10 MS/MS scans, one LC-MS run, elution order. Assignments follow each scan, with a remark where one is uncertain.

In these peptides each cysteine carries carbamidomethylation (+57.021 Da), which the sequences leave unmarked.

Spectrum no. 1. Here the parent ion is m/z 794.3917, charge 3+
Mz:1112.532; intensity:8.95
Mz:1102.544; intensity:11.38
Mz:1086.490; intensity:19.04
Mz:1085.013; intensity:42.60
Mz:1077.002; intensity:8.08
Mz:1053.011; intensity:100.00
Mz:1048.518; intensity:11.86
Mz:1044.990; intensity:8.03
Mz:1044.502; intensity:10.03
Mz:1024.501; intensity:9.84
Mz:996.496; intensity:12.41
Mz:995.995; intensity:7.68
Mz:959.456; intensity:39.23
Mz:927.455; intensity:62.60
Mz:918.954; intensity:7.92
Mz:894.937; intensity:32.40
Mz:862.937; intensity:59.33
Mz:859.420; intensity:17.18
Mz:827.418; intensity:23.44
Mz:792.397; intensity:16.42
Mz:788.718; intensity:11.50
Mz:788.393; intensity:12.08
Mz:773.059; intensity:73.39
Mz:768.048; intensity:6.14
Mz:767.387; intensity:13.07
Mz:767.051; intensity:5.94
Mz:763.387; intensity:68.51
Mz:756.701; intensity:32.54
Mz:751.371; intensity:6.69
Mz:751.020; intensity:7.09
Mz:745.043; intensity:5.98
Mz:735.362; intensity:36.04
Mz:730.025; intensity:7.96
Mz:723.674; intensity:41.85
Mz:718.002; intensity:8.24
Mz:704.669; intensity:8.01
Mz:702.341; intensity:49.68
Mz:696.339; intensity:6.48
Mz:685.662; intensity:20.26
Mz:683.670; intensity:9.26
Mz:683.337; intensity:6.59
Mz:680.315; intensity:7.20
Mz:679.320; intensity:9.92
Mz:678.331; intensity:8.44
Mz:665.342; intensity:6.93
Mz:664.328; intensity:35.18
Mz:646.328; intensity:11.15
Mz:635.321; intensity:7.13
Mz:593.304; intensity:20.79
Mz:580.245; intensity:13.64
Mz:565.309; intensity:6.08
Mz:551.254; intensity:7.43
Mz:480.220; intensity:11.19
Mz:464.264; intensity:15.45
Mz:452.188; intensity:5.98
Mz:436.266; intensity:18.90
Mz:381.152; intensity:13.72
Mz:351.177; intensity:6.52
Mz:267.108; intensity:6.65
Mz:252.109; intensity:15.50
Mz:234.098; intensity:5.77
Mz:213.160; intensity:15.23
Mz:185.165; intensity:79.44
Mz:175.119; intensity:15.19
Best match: IVGGHEAQPHSRPYM[+15.9949]ASLQMR
P(correct): 65%
Not ruled out: IVGGHEAQPHSRPYMASLQM[+15.9949]R [20%]
Positional isomers that this scan does not fully resolve.
Interpreted peaks, taking the likeliest candidate: y1 = 175.119 | y9 = 1112.532 | y11^2 = 678.331 | y14^2 = 859.420 | y15^2 = 894.937 | y16^2 = 959.456 | y18^3 = 704.669 | y19^2 = 1085.013 | y19^3 = 723.674 | y20^3 = 756.701 | b2 = 213.160 | b5 = 464.264 | b6 = 593.304 | b7 = 664.328 | b8 = 792.397 | b12^2 = 635.321 | y9-64 = 1048.518 | y14-64^2 = 827.418 | y15-64^2 = 862.937 | y16-64^2 = 927.455 | y19-64^2 = 1053.011 | b7-18 = 646.328 | a2 = 185.165 | a5 = 436.266 | a6 = 565.309 | parent-64^3 = 773.059 | parent-18^3 = 788.393 | parent-17^3 = 788.718 | int(GGH) = 252.109 | int(VGGH) = 351.177 | int(GGHE) = 381.152

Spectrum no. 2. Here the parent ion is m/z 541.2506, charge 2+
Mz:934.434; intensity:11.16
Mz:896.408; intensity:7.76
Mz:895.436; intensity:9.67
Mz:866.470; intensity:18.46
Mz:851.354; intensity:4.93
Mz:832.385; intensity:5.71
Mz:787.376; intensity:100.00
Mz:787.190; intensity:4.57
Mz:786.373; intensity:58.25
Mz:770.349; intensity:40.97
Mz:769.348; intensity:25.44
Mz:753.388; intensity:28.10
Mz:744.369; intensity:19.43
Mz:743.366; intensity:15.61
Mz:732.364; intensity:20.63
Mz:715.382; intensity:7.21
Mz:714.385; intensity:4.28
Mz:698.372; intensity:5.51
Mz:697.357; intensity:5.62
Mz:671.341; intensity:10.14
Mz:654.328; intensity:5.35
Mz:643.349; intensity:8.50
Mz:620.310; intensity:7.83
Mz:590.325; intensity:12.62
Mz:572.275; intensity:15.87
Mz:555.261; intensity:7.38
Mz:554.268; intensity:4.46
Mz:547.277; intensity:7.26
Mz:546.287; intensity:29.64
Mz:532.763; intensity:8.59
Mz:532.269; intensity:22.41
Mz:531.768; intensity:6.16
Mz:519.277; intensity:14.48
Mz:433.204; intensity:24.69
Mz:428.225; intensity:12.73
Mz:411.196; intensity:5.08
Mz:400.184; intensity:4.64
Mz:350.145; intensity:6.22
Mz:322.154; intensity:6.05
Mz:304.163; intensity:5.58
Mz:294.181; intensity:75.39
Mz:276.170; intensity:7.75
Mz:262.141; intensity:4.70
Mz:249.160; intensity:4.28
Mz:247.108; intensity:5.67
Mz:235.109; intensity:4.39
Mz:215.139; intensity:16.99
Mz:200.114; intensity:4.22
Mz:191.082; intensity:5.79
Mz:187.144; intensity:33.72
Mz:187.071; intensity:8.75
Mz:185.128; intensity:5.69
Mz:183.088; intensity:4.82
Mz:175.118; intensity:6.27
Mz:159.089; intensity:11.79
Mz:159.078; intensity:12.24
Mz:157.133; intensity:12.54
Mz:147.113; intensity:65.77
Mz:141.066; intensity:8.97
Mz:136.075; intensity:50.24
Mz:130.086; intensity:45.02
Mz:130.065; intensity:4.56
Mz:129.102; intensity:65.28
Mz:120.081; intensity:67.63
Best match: GEYWLGNDK
P(correct): 99%
Matched intensity: 31%
Bonds covered: 6 of 8
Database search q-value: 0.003
Interpreted peaks: y1 = 147.113 | y2 = 262.141 | y4 = 433.204 | y5 = 546.287 | y6 = 732.364 | y7 = 895.436 | b2 = 187.071 | y1-18 = 129.102 | y1-17 = 130.086 | a2 = 159.078 | int(LGND) = 400.184 | immonium Y = 136.075 | immonium W = 159.089

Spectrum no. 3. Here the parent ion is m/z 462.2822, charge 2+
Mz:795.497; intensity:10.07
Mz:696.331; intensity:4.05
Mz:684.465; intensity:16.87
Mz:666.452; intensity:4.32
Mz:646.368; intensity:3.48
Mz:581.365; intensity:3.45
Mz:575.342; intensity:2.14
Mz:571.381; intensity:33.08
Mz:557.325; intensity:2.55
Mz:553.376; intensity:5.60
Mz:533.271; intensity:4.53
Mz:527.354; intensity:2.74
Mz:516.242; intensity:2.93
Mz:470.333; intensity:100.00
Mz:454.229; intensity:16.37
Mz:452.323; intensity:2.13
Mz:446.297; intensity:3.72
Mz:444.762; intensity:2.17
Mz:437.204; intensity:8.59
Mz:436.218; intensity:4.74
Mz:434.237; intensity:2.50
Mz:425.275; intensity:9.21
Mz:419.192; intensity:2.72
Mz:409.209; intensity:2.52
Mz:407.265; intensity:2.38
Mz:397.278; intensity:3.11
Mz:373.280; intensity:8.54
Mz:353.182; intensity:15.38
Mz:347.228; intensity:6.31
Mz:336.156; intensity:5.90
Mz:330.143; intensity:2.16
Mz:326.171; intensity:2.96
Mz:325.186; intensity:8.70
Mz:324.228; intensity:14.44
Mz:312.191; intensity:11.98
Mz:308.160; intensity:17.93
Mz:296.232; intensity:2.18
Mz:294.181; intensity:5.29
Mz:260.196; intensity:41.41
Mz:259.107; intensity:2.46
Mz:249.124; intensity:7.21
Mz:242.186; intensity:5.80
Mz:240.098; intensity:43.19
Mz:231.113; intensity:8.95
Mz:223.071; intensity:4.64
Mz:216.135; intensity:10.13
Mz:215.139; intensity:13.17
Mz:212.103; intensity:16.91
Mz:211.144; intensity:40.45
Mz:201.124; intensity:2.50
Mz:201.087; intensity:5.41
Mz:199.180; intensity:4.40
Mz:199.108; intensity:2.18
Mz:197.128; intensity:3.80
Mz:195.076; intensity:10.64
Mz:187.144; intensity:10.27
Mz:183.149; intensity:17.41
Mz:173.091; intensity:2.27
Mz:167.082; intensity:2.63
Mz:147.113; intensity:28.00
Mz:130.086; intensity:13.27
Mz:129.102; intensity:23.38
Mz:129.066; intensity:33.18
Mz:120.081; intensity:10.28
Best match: [-18.0106]-EQLTPLIK
P(correct): 75%
Interpreted peaks: y1 = 147.113 | y2 = 260.196 | y3 = 373.280 | y4 = 470.333 | y5 = 571.381 | y6 = 684.465 | b2 = 240.098 | b3 = 353.182 | b4 = 454.229 | y1-18 = 129.102 | y1-17 = 130.086 | y2-18 = 242.186 | y4-18 = 452.323 | y5-18 = 553.376 | y6-18 = 666.452 | y7-17 = 795.497 | b2-17 = 223.071 | b3-17 = 336.156 | b4-18 = 436.218 | b4-17 = 437.204 | b5-18 = 533.271 | a2 = 212.103 | a3 = 325.186 | int(PL-28) = 183.149 | int(LT-28) = 187.144 | int(LT-18) = 197.128 | int(TP) = 199.108 | int(PL) = 211.144 | int(LT) = 215.139 | int(LTP-18) = 294.181 | int(LTP) = 312.191 | int(PLI) = 324.228 | int(LTPL) = 425.275

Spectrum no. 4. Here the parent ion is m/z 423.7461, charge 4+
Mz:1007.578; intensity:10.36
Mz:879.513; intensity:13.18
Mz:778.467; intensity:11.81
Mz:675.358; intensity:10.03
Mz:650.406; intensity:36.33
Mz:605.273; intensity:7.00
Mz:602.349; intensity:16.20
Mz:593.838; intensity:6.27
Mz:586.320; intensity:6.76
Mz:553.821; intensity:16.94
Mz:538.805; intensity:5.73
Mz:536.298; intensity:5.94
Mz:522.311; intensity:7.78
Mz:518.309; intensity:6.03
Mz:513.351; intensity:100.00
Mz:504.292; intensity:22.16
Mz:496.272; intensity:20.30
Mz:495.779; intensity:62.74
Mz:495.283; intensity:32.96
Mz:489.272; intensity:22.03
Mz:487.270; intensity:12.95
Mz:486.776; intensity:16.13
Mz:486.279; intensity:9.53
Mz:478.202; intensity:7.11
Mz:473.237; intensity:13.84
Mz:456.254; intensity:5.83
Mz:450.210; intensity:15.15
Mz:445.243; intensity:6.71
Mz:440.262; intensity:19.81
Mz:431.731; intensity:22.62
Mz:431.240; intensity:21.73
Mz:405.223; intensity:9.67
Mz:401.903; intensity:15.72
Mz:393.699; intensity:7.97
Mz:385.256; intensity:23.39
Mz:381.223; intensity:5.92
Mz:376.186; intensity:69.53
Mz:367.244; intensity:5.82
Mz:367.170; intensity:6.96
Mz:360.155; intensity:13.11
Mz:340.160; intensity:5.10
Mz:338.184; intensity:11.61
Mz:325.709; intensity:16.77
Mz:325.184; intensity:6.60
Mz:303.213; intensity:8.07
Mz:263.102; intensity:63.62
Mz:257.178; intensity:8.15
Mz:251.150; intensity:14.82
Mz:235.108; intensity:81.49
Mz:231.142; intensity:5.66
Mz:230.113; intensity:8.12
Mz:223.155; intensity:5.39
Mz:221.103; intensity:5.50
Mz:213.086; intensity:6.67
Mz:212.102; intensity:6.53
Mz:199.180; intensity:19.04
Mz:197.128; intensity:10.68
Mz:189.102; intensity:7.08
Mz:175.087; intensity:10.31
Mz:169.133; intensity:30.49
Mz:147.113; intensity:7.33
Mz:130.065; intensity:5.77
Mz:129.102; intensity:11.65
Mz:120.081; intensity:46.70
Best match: DFLIPVQTQHPIRK
P(correct): 99%
Matched intensity: 70%
Bonds covered: 11 of 13
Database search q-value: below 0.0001
Interpreted peaks: y1 = 147.113 | y2 = 303.213 | y4 = 513.351 | y4^2 = 257.178 | y5 = 650.406 | y5^2 = 325.709 | y6 = 778.467 | y7 = 879.513 | y7^2 = 440.262 | y8 = 1007.578 | y8^2 = 504.292 | y9^2 = 553.821 | y10^2 = 602.349 | y10^3 = 401.903 | b2 = 263.102 | b3 = 376.186 | b4 = 489.272 | b5 = 586.320 | y1-18 = 129.102 | y6-17^2 = 381.223 | y8-18^2 = 495.283 | y8-17^2 = 495.779 | y10-17^2 = 593.838 | a2 = 235.108 | int(PV-28) = 169.133 | int(PV) = 197.128 | int(QT-18) = 212.102 | int(QT) = 230.113 | int(PVQ) = 325.184 | int(TQH) = 367.170 | int(PIR) = 367.244 | immonium F = 120.081

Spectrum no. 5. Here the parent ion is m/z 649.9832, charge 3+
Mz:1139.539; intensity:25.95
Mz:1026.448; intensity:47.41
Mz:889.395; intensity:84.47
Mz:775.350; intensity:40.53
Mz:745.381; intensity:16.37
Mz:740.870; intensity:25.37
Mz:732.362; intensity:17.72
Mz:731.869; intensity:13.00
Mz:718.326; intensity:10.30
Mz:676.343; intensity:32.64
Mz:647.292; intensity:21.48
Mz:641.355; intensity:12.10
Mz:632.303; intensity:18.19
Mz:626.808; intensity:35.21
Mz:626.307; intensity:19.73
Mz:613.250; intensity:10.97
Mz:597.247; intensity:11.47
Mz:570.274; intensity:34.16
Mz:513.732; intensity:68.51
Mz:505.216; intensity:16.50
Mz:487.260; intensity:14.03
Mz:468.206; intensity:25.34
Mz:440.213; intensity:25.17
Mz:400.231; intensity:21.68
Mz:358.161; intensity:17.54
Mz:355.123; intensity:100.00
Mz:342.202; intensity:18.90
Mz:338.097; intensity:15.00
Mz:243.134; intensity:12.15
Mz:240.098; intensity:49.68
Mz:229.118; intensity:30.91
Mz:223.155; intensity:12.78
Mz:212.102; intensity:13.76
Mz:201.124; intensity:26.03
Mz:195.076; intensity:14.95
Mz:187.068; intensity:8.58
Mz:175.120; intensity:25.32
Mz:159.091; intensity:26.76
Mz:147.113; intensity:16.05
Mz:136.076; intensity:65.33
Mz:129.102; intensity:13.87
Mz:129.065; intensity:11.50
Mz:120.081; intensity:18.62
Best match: [-18.0106]-EQDLEVILHNGACSPGAR
P(correct): 75%
Interpreted peaks: y1 = 175.120 | y4 = 400.231 | y5 = 487.260 | y6 = 647.292 | y7 = 718.326 | y8 = 775.350 | y9 = 889.395 | y10 = 1026.448 | y10^2 = 513.732 | y11 = 1139.539 | y11^2 = 570.274 | y12^2 = 626.808 | y13^2 = 676.343 | y14^2 = 740.870 | b2 = 240.098 | b3 = 355.123 | b4 = 468.206 | b5 = 597.247 | y10-17^2 = 505.216 | y14-18^2 = 731.869 | y14-17^2 = 732.362 | b3-17 = 338.097 | a2 = 212.102 | a4 = 440.213 | int(GA) = 129.065 | int(DL-28) = 201.124 | int(DL) = 229.118 | int(LE) = 243.134 | int(LEV) = 342.202 | int(DLE) = 358.161

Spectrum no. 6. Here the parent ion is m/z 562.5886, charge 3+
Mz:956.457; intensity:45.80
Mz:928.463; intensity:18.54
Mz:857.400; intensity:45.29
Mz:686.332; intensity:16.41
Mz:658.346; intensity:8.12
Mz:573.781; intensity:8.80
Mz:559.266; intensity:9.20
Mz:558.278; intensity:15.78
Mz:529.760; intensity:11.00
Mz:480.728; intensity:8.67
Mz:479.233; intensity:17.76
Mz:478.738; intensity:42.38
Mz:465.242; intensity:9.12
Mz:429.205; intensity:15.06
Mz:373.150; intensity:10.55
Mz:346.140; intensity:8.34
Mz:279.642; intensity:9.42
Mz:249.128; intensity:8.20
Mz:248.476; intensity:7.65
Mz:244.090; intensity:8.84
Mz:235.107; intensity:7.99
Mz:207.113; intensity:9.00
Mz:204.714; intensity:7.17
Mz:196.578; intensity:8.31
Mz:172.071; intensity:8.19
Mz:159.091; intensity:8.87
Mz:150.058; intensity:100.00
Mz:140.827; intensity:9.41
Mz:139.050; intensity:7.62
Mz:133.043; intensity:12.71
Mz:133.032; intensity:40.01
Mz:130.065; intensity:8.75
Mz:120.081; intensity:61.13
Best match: SRWQQGNVFSCSVM
P(correct): 90%
Matched intensity: 66%
Bonds covered: 6 of 13
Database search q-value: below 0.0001
Interpreted peaks: y1 = 150.058 | y2 = 249.128 | b4 = 558.278 | b4^2 = 279.642 | b5 = 686.332 | b7 = 857.400 | b7^2 = 429.205 | b8 = 956.457 | b8^2 = 478.738 | int(GN) = 172.071 | int(FS-28) = 207.113 | int(FS) = 235.107 | immonium F = 120.081 | immonium C(cam) = 133.043 | immonium W = 159.091

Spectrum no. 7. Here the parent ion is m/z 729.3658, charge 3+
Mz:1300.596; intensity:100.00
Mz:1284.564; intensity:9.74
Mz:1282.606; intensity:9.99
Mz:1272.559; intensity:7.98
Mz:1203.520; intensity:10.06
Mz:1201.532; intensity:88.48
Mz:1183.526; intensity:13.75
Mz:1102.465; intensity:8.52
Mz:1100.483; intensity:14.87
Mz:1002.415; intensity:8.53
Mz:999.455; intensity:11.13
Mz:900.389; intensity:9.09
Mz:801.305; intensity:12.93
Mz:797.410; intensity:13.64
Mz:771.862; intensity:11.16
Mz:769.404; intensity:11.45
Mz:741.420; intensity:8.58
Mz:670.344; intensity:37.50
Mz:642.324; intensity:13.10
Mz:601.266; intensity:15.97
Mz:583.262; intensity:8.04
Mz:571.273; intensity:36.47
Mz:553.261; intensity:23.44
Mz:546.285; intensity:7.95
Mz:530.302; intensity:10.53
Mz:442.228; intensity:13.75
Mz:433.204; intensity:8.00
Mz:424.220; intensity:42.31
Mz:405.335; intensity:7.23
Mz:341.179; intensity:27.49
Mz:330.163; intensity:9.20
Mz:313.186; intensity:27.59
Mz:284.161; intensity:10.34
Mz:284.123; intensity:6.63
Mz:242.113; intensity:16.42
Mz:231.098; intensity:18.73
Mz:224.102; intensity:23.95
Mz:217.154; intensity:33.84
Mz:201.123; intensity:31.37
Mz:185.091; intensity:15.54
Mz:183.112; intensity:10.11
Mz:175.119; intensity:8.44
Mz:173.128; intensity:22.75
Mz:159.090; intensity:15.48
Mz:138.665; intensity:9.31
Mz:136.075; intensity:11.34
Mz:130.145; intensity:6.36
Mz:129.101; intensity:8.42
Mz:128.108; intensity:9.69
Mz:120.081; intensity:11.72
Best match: VTTVASHTSDSDVPSGVTEVVV
P(correct): 90%
Matched intensity: 54%
Bonds covered: 6 of 21
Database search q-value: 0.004
Interpreted peaks: y2 = 217.154 | b2 = 201.123 | b8 = 797.410 | b10 = 999.455 | b12 = 1201.532 | b12^2 = 601.266 | b13 = 1300.596 | b2-18 = 183.112 | b3-18 = 284.161 | b12-18 = 1183.526 | b13-18 = 1282.606 | a2 = 173.128 | int(PSG-18) = 224.102 | int(PSG) = 242.113 | int(VTE) = 330.163 | int(VPSG) = 341.179 | int(PSGVT) = 442.228 | int(PSGVTE) = 571.273

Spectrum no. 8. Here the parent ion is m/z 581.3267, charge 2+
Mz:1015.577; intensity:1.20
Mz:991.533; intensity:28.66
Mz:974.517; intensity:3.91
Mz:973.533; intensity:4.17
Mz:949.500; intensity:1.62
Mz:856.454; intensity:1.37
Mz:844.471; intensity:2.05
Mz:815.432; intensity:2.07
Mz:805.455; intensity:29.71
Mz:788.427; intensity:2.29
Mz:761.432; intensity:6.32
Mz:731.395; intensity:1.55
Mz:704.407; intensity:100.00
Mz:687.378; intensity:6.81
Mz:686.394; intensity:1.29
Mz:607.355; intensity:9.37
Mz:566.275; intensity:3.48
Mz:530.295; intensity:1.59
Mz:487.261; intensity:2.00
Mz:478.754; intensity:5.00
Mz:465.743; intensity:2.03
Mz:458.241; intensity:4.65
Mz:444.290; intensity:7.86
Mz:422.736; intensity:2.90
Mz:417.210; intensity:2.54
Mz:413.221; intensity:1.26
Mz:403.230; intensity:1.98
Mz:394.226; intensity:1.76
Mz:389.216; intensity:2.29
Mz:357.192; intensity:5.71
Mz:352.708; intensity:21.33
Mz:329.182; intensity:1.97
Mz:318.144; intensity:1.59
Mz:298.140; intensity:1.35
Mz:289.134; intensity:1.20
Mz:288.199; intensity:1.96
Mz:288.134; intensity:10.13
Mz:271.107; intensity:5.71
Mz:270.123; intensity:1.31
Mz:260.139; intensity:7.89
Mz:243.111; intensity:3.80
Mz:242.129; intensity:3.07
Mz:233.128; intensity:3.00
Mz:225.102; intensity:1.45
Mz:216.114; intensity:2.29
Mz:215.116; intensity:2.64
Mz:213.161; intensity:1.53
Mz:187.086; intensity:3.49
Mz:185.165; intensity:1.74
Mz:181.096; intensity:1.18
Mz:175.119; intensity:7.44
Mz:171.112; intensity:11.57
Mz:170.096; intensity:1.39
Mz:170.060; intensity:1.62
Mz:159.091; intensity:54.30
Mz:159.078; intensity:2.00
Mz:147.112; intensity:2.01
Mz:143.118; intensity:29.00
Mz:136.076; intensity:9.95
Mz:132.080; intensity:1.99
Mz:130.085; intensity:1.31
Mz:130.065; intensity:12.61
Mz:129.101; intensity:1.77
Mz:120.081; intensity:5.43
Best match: AVWTPYGVLR
P(correct): 99%
Matched intensity: 78%
Bonds covered: 7 of 9
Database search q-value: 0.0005
Interpreted peaks: y1 = 175.119 | y2 = 288.199 | y4 = 444.290 | y5 = 607.355 | y6 = 704.407 | y6^2 = 352.708 | y7 = 805.455 | y7^2 = 403.230 | y8 = 991.533 | b2 = 171.112 | b3 = 357.192 | b4 = 458.241 | y6-17 = 687.378 | y7-17 = 788.427 | y7-18^2 = 394.226 | y8-18^2 = 487.261 | a2 = 143.118 | int(VL-28) = 185.165 | int(VL) = 213.161 | int(WT-28) = 260.139 | int(WT-18) = 270.123 | int(WT) = 288.134 | int(PYG) = 318.144 | int(PYGV) = 417.210 | int(PYGVL) = 530.295 | immonium Y = 136.076 | immonium W = 159.091

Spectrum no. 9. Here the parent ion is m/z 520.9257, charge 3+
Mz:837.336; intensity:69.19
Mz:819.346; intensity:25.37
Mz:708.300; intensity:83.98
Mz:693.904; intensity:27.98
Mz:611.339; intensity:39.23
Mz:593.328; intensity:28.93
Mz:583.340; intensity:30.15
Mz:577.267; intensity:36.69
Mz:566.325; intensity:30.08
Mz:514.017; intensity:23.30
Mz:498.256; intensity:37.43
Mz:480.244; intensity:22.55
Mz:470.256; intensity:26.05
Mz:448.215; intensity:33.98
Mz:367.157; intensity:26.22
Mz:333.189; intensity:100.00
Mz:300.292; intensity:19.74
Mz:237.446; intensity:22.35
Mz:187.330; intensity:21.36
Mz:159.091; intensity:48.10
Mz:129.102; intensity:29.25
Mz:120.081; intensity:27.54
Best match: GPTELLIEMEDWK
P(correct): 99%
Matched intensity: 79%
Bonds covered: 7 of 12
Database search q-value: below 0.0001
Interpreted peaks: y2 = 333.189 | y3 = 448.215 | y4 = 577.267 | y5 = 708.300 | y6 = 837.336 | b5 = 498.256 | b6 = 611.339 | y1-18 = 129.102 | y6-18 = 819.346 | b4-18 = 367.157 | b5-18 = 480.244 | b6-18 = 593.328 | a5 = 470.256 | a6 = 583.340 | immonium W = 159.091

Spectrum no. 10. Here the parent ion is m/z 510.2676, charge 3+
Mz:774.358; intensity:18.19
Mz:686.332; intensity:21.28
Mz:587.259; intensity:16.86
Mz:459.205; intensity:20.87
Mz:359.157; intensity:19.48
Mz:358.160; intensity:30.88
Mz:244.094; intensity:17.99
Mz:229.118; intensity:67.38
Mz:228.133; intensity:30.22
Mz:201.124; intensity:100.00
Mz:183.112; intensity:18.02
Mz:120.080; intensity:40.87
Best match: DLETQVIQLNEQV
P(correct): 90%
Matched intensity: 81%
Bonds covered: 5 of 12
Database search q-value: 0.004
Interpreted peaks: b2 = 229.118 | b3 = 358.160 | b4 = 459.205 | b5 = 587.259 | b6 = 686.332 | y2-18 = 228.133 | a2 = 201.124 | int(NE) = 244.094 | int(ETQ) = 359.157

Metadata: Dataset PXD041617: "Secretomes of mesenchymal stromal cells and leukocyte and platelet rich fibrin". Material from Homo sapiens was analysed. Sample details: material: L-PRF conditioned medium; extract: conditioned medium, 3 kDa ultrafiltration. The peptides result from digestion with trypsin. Note that the data were acquired on LTQ Orbitrap Elite with HCD fragmentation.